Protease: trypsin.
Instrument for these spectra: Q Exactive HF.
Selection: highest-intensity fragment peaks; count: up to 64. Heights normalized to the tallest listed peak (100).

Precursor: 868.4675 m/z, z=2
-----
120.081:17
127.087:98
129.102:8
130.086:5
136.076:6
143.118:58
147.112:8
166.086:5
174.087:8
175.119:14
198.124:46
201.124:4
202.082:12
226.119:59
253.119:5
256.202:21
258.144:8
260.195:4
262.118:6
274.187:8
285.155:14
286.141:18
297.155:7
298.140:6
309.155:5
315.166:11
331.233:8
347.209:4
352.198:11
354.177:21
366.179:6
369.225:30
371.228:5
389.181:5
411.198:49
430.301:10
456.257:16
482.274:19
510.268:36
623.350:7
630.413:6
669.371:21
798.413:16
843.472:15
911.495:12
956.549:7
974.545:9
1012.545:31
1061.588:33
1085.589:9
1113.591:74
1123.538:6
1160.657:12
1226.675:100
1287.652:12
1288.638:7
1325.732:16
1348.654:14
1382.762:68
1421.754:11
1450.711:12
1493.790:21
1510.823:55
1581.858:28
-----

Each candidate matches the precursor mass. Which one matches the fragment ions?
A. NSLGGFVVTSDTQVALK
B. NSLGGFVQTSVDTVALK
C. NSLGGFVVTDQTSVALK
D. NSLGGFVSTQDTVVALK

D, namely NSLGGFVSTQDTVVALK. Matches (b and y ions) = 9 for A, 9 for B, 9 for C and 11 for D.

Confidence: confident, 99%
Peak annotations:
* 147.112 = y1
* 260.195 = y2
* 331.233 = y3
* 430.301 = y4
* 630.413 = y6
* 974.545 = y9
* 1061.588 = y10
* 1160.657 = y11
* 1421.754 = y14
* 202.082 = b2
* 315.166 = b3
* 129.102 = y1-H2O
* 130.086 = y1-NH3
* 956.549 = y9-H2O
* 297.155 = b3-H2O
* 298.140 = b3-NH3
* 354.177 = b4-H2O
* 411.198 = b5-H2O
* 174.087 = a2
* 120.081 = immonium F